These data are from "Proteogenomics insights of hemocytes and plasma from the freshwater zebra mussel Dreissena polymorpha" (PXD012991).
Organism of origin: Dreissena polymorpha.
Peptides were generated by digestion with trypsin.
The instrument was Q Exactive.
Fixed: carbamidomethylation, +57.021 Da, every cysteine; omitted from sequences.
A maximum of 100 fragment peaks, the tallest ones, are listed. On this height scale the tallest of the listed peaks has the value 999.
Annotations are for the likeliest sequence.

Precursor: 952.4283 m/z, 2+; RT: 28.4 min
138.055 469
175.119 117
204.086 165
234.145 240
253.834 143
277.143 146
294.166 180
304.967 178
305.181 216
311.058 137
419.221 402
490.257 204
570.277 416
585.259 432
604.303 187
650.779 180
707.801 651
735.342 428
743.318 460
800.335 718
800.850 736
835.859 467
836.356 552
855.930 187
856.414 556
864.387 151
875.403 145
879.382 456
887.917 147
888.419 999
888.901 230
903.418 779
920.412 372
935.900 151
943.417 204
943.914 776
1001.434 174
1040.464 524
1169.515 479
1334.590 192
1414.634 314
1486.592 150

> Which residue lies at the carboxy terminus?
That is lysine (K).

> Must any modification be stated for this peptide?
Negative.

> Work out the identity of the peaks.
234.15  y2 +SK
305.18  y3 +A
419.22  y4 +N
490.26  y5 +A
604.30  y6 +N
735.34  y7 +M
864.39  y8 +E
1001.43  y9 +H
1334.59  y12 +GFE
294.17  b2 +HR
570.28  b4 +FE
903.42  b7 +GFE
1040.46  b8 +H
1169.52  b9 +E
585.26  b9++
650.78  b10++ +M
707.80  b11++ +N
743.32  b12++ +A
800.34  b13++ +N
835.86  b14++ +A
879.38  b15++ +S
277.14  b2-NH3
943.42  prec-H2O++
943.91  prec-NH3++
836.36  b14++ iso1

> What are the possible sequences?
HRFEGFEHEMNANASK (prob. 99%)

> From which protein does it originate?
Uncharacterized protein (DPMN_099617, A0A9D4LF77), residues 15 to 30.

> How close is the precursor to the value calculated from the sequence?
By calculation the m/z is 952.4288, which means an error of -0.6 ppm.